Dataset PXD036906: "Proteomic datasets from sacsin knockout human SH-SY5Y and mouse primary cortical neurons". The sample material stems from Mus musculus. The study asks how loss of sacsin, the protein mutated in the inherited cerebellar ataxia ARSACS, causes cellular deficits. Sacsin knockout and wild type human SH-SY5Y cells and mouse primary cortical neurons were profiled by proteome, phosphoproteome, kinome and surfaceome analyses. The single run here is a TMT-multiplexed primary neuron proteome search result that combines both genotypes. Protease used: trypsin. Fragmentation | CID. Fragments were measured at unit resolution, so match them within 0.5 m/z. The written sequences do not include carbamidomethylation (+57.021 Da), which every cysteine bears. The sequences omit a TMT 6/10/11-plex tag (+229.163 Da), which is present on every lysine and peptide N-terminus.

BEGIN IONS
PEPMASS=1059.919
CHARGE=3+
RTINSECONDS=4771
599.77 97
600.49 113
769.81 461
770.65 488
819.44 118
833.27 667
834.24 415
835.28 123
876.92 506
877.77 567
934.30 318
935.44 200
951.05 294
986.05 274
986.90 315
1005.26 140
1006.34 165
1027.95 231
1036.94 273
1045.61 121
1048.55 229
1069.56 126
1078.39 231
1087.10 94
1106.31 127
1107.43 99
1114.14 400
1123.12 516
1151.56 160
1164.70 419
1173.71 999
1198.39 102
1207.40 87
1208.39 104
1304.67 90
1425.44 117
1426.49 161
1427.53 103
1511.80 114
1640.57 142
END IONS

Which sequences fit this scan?
DLLNGVKPQDVDFATTATPTQMK
Match probability: 0.99

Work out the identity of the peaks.
m/z 833.27: y5
m/z 877.77: y14(2+)
m/z 876.92: b12(2+)
m/z 770.65: y12(2+)
m/z 769.81: b10(2+)
m/z 834.24: y5 iso1
m/z 934.30: y6
m/z 986.05: b14(2+)
m/z 1036.94: b15(2+)
m/z 1078.39: b16-NH3(2+) or b16-H2O(2+)
m/z 1027.95: b15-NH3(2+) or b15-H2O(2+)
m/z 935.44: y6 iso1
m/z 1005.26: y7
m/z 1106.31: y8
m/z 819.44: b11(2+)
m/z 1425.44: y11
m/z 1198.39: b7
m/z 1107.43: y8 iso1
m/z 599.77: b7(2+)
m/z 1087.10: b16(2+)
m/z 1304.67: y20(2+)
m/z 1207.40: y9

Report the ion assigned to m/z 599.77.
m/z 599.77 is identified as b7(2+), representing the first 7 residues (DLLNGVK), charge 2+.

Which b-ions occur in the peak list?
b7, b10, b11, b12, b14, b15 and b16.

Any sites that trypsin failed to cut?
None were missed.